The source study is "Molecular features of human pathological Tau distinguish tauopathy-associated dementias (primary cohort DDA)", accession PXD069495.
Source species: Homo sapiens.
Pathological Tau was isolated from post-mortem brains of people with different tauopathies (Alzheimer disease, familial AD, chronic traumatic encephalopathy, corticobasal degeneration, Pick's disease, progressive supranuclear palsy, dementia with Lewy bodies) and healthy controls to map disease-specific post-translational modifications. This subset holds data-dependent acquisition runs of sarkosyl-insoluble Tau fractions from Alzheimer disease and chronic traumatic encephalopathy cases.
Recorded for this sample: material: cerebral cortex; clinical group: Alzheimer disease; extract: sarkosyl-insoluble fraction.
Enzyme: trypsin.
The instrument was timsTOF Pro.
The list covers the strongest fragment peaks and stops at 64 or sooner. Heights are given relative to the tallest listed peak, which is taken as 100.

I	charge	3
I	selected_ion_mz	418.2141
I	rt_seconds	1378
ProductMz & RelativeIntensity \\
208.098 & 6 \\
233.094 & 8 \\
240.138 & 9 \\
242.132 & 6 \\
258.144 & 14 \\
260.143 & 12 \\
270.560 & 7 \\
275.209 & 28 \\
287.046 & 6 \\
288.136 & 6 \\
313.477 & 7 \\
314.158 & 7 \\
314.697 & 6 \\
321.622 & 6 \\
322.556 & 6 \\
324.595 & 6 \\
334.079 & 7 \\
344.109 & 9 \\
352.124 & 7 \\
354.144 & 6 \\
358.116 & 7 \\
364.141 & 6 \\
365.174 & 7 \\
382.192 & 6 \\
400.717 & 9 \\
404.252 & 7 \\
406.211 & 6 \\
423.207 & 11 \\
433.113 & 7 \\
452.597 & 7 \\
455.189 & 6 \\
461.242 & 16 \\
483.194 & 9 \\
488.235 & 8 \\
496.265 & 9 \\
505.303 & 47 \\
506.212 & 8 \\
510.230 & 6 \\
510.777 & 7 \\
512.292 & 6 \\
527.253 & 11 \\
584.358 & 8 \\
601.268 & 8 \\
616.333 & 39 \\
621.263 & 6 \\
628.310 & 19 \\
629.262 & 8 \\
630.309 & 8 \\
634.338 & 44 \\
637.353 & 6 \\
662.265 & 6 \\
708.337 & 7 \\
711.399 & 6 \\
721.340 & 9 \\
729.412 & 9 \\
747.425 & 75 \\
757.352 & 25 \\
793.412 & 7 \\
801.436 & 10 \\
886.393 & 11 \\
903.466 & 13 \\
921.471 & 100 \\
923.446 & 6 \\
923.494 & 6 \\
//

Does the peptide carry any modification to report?
Yes - propionamide on C4.

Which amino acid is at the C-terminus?
K = lysine.

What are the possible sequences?
MTVC[Propionamide]LETEKK
Reliability: secure

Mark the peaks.
y2 +KK (275.209), y3 +E (404.252), y4 +T (505.303), y5 +E (634.338), y6 +L (747.425), y7 +C[Propionamide] (921.471), y7 2+ (461.242), y8 2+ +V (510.777), b2 +MT (233.094), b4 +VC[Propionamide] (506.212), y5-H2O (616.333), y6-H2O (729.412), y7-H2O (903.466), b3-H2O (314.158), int(EK) (258.144), int(C[Propionamide]L-CO) (260.143), int(C[Propionamide]L) (288.136), int(ETEK) (488.235)